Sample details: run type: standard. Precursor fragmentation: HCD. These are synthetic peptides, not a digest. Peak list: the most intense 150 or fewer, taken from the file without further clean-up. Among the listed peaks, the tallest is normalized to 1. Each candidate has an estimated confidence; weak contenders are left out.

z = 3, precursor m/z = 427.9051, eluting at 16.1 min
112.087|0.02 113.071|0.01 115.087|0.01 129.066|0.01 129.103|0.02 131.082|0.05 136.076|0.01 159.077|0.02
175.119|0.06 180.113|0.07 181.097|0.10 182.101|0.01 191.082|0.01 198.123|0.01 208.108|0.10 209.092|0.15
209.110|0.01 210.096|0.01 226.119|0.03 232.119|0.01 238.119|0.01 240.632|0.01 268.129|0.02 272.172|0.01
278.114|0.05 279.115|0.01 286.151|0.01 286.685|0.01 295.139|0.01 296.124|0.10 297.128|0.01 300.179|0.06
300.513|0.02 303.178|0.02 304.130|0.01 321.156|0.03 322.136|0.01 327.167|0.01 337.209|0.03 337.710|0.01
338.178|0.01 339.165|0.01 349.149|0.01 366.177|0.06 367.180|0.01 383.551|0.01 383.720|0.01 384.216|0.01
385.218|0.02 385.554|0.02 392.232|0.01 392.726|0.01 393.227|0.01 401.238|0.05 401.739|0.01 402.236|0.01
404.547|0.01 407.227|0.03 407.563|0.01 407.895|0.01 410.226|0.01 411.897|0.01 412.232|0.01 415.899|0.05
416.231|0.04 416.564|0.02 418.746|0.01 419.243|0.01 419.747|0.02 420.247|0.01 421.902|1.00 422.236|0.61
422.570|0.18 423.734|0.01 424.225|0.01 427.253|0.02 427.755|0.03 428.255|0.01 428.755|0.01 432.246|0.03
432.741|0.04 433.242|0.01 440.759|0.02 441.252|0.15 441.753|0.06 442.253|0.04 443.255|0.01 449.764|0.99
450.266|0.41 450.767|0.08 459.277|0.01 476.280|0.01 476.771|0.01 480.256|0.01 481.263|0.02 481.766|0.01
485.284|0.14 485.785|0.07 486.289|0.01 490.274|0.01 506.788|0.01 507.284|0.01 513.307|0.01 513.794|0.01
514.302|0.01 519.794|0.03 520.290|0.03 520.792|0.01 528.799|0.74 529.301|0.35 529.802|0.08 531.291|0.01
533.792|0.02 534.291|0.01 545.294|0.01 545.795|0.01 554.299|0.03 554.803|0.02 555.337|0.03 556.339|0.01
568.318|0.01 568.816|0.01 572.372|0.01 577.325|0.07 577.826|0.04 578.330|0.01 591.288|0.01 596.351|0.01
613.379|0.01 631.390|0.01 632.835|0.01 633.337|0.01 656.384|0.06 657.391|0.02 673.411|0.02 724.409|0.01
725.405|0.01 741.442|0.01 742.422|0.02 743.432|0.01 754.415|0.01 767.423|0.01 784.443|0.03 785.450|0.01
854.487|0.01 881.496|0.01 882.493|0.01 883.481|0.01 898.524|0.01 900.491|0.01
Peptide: QPSAPQTLRQR (confidence 99%)
Modified residues: none | Monoisotopic mass: 1280.6949 Da | Precursor mass error: -1.1 ppm | Share of listed intensity explained: 85% | Bonds covered: 10 of 10 | Precursor neutral mass: 1280.693 Da
Annotation: 112.087 is immonium R-NH3, 131.082 is int SA-CO, 159.077 is int SA, 175.119 is y1, 198.123 is a2, 208.108 is b2-H2O, 209.092 is b2-NH3, 209.110 is b2-H2O iso1, 210.096 is b2-NH3 iso1, 226.119 is b2, 286.151 is y2-NH3, 286.685 is y4++, 295.139 is b3-H2O, 296.124 is b3-NH3, 297.128 is b3-NH3 iso1, 303.178 is y2, 327.167 is int PQT, 337.209 is y5++, 337.710 is y5++ iso1, 366.177 is b4-H2O, 367.180 is b4-H2O iso1, 385.218 is y10+++, 385.554 is y10+++ iso1, 392.232 is y6-H2O++, 392.726 is y6-NH3++, 393.227 is y6-NH3++ iso1, 401.238 is y6++, 401.739 is y6++ iso1, 421.902 is p-H2O+++, 422.236 is p-H2O+++ iso1, 422.570 is p-H2O+++ iso2, 440.759 is y7-H2O++, 441.252 is y7-NH3++, 441.753 is y7-NH3++ iso1, 442.253 is y7-NH3++ iso2, 449.764 is y7++, 450.266 is y7++ iso1, 450.767 is y7++ iso2, 459.277 is y3, 476.280 is y8-H2O++, 476.771 is y8-NH3++, 481.263 is b9-H2O++, 481.766 is b9-H2O++ iso1, 485.284 is y8++, 485.785 is y8++ iso1, 486.289 is y8++ iso2, 490.274 is b9++, 519.794 is y9-H2O++, 528.799 is y9++, 529.301 is y9++ iso1, 529.802 is y9++ iso2, 545.294 is b10-H2O++, 545.795 is b10-H2O++ iso1, 554.299 is b10++, 554.803 is b10++ iso1, 555.337 is y4-NH3, 556.339 is y4-NH3 iso1, 568.318 is y10-H2O++, 568.816 is y10-NH3++, 577.325 is y10++, 577.826 is y10++ iso1, 578.330 is y10++ iso2, 591.288 is b6-H2O, 596.351 is int PQTLR, 656.384 is y5-NH3, 657.391 is y5-NH3 iso1, 673.411 is y5, 724.409 is int PQTLRQ, 784.443 is y6-NH3, 785.450 is y6-NH3 iso1, 881.496 is y7-NH3, 882.493 is y7-NH3 iso1, 898.524 is y7